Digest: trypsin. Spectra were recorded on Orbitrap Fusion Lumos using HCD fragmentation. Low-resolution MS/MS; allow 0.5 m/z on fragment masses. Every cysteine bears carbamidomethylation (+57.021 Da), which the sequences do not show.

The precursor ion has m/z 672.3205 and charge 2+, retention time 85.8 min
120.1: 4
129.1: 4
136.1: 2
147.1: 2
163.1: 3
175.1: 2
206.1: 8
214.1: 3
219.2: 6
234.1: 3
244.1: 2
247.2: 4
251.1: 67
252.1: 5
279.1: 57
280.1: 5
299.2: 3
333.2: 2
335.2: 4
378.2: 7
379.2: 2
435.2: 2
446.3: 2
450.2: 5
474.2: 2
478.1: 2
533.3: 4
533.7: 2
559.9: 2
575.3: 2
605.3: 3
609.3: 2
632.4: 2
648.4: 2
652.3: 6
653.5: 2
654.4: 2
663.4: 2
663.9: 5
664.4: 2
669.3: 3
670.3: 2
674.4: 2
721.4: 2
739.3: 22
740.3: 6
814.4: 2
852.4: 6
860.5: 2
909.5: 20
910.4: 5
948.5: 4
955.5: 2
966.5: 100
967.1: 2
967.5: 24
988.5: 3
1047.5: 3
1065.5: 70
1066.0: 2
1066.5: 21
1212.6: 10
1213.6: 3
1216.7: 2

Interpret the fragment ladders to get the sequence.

The precursor, m/z 672.3205 with charge state 2+, has neutral mass 1342.626 Da.

The y series goes from the C-terminus, and its starting value is water plus a proton (19.018):
y1 147.1: +128.1 = K/Q
y2 234.1: +87.0 = S
y3 335.2: +101.1 = T
y4 450.2: +115.0 = D
y 652.3: +202.1 = possibly A + M, or D + S, or T + T (order not shown)
y 739.3: +87.0 = S
y 852.4: +113.1 = L/I
y 909.5: +57.1 = G
y 966.5: +57.0 = G
y 1065.5: +99.0 = V
y 1212.6: +147.1 = F
Going from the last y ion to the whole peptide (MH+): 131.0 = M

Start at 1.007 (a proton) and follow the b series from the N-terminus:
b2 279.1: +278.1 = possibly D + Y, or F + M, or M + M(+15.99) (order not shown)
b3 378.2: +99.1 = V
b4 435.2: +57.0 = G
b6 605.3: +170.1 = possibly A + V, or G + L/I (order not shown)

These singly charged ions give only part of the sequence: MFVGGLS[202.1 Da]DTS(K/Q). Each L may be isoleucine.

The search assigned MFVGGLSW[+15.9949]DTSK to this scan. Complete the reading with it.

- W[+15.9949]: calculated 202.074, observed 202.1
The whole peptide comes to 1342.623 Da, against 1342.626 measured.

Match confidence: 0.90
Peak assignments: 120.1: immonium F, 129.1: y1-18, 147.1: y1, 234.1: y2, 251.1: a2, 279.1: b2, 335.2: y3, 378.2: b3, 379.2: b3 M+1, 435.2: b4, 450.2: y4, 474.2: b5-18, 533.3: y10^2, 605.3: b6, 652.3: y5, 653.5: y5 M+1, 663.4: prec-18^2, 664.4: a7, 721.4: y6-18, 739.3: y6, 740.3: y6 M+1, 852.4: y7, 909.5: y8, 910.4: y8 M+1, 948.5: y9-18, 966.5: y9, 1047.5: y10-18, 1065.5: y10, 1212.6: y11, 1213.6: y11 M+1